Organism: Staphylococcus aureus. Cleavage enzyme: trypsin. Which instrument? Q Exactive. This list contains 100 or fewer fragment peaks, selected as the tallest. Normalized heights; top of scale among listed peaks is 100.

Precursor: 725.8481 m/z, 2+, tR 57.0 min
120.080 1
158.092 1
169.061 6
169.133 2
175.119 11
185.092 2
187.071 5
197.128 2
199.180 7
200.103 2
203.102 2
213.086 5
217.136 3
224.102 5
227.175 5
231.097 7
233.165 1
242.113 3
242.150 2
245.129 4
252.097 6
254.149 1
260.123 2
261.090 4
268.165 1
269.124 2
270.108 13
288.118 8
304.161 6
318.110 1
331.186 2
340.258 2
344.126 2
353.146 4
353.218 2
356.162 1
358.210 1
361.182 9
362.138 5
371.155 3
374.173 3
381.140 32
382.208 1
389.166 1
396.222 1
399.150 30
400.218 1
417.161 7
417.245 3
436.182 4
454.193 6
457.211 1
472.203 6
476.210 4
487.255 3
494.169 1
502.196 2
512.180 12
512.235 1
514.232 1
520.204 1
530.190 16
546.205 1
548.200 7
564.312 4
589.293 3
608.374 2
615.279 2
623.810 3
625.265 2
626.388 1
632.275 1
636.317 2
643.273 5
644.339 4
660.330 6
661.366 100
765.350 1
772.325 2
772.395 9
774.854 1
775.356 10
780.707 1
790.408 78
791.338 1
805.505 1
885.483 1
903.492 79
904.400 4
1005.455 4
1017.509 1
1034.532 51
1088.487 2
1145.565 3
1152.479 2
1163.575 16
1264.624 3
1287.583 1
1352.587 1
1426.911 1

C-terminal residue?
That is arginine (R).

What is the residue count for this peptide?
Its length is 12 residues.

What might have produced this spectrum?
- EGTEMIEPFIER - very high

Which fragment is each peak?
y1 175.119 | y2 304.161 | y3 417.245 | y4 564.312 | y5 661.366 | y6 790.408 | y7 903.492 | y8 1034.532 | y9 1163.575 | y10 1264.624 | b2 187.071 | b3 288.118 | b4 417.161 | b5 548.200 | y1-NH3 158.092 | y3-NH3 400.218 | y5-NH3 644.339 | y6-H2O 772.395 | y7-H2O 885.483 | y8-NH3 1017.509 | y9-H2O 1145.565 | y10-H2O^2 623.810 | b2-H2O 169.061 | b3-H2O 270.108 | b4-H2O 399.150 | b5-H2O 530.190 | b6-H2O 643.273 | a3 260.123 | a4 389.166 | a5 520.204 | int TE-CO 203.102 | int TE-H2O 213.086 | int MI-CO 217.136 | int TE 231.097 | int MI 245.129 | int EM 261.090 | int TEM-H2O 344.126 | int EMI-H2O 356.162 | int PFI 358.210 | int TEM 362.138 | int EMI 374.173 | int IEPF 487.255 | immonium F 120.080

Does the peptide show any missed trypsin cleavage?
No.

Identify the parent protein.
DNA-directed RNA polymerase subunit beta' (rpoC, P0C1T4), residues 835 to 846; it is shared, with other genes numbering 2.

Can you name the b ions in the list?
b2, b3, b4 and b5.